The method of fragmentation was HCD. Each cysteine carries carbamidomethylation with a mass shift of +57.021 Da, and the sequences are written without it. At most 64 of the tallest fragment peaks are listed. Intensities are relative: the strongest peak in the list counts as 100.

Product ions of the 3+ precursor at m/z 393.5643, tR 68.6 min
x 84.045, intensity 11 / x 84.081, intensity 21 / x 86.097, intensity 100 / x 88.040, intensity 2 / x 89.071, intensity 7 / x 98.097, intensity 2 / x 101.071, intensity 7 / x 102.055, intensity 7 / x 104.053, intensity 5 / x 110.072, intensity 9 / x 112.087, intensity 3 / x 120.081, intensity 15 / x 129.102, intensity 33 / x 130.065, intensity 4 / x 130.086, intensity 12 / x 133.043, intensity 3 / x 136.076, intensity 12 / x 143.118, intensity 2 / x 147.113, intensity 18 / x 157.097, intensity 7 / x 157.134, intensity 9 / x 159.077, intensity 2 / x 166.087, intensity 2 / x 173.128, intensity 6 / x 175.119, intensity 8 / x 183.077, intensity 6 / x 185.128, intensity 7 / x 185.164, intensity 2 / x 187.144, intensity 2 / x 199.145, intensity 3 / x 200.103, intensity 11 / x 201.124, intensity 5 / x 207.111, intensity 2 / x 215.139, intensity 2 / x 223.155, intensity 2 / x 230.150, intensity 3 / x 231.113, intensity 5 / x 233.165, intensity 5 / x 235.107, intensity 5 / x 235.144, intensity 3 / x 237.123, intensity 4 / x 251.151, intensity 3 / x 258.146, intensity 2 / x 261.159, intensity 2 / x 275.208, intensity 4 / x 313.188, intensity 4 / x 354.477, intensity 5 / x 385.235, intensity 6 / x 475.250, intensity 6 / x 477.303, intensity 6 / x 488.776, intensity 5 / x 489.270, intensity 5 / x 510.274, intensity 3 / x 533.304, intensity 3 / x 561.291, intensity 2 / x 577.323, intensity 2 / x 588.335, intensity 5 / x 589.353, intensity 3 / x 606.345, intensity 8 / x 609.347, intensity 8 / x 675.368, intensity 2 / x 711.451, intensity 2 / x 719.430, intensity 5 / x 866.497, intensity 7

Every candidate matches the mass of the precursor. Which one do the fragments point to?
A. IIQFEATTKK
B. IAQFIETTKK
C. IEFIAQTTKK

B, that is, IAQFIETTKK. Compare the matched b and y ions: 4 for A, 9 for B and 4 for C.

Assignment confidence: confident, 99%
Peak labels: imm E-H2O (84.045), imm K-NH3 (84.081), imm L/I (86.097), imm Q (101.071), imm E (102.055), imm F (120.081), y1-H2O (129.102), y1-NH3 (130.086), y1 (147.113), a2 (157.134), b2 (185.128), internal AQ (200.103), y4-H2O^2+ (230.150), internal FI-CO (233.165), internal FI (261.159), y2 (275.208), b3 (313.188), y4 (477.303), y8-H2O^2+ (488.776), y8-NH3^2+ (489.270), y9^2+ (533.304), y5-H2O (588.335), y5 (606.345), y6 (719.430), y7 (866.497)